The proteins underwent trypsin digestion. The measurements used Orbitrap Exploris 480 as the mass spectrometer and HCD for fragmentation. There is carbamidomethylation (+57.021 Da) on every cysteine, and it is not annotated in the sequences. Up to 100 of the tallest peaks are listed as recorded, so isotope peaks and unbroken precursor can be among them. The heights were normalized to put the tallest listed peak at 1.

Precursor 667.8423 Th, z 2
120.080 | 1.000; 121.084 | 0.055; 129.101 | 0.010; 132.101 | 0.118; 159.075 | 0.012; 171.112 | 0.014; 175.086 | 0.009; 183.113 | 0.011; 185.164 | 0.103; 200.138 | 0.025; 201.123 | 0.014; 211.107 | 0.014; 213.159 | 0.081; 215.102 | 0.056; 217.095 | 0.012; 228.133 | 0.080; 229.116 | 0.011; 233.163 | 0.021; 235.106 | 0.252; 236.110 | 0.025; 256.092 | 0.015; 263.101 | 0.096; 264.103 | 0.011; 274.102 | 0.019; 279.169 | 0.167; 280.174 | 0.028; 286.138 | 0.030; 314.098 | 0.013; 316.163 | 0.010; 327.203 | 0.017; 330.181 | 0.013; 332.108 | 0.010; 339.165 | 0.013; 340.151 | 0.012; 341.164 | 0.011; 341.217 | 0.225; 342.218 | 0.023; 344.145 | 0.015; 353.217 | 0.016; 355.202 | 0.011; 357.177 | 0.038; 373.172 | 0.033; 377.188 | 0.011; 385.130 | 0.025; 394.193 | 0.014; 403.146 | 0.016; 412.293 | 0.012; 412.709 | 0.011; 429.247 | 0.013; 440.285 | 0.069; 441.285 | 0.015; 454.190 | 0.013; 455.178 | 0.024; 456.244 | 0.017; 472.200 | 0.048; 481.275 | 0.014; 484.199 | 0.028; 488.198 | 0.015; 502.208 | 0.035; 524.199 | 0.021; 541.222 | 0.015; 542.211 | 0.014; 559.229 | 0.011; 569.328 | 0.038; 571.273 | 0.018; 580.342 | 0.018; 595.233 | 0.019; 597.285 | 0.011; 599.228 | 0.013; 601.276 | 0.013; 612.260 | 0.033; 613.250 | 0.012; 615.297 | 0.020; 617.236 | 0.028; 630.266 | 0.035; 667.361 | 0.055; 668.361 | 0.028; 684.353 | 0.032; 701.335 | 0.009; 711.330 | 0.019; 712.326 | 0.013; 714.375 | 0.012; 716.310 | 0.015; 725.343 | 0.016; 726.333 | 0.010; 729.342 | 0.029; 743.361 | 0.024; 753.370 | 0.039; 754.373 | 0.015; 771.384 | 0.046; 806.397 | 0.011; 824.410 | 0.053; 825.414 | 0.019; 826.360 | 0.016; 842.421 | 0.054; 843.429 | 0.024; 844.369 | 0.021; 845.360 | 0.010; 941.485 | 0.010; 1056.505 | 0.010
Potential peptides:
1. IVQVEDSAVDFI	0.99
Modifications: none
Chemical formula: C60H95N13O21
Monoisotopic mass: 1333.6765 Da
Mass error: -4.9 ppm
Matched intensity: 78%
Backbone bonds with an ion: 10 of 11
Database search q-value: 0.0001
Order taken from the database: I1-V2
Peak identities: imm. F 120.08 | imm. F+i 121.08 | y1 132.10 | SA internal 159.08 | AV internal 171.11 | a2 185.16 | VQ-28 internal 200.14 | VE-28 internal 201.12 | VE-18 internal 211.11 | b2 213.16 | VD internal 215.10 | VQ internal 228.13 | VE internal 229.12 | DF-28 internal 235.11 | DF-28 internal+i 236.11 | DSA-18 internal 256.09 | DF internal 263.10 | DF internal+i 264.10 | DSA internal 274.10 | y2 279.17 | y2+i 280.17 | AVD internal 286.14 | EDS-18 internal 314.10 | VQV internal 327.20 | EDS internal 332.11 | QVE-18 internal 339.17 | b3 341.22 | b3+i 342.22 | VED internal 344.15 | QVE internal 357.18 | DSAV internal 373.17 | y3 394.19 | EDSA internal 403.15 | a4 412.29 | b4 440.29 | b4+i 441.29 | VQVE internal 456.24 | QVED internal 472.20 | b5 569.33 | b6 684.35 | b7-18 753.37 | b7-18+i 754.37 | b7 771.38 | b8-18 824.41 | b8-18+i 825.41 | b8 842.42 | b8+i 843.43 | b9 941.49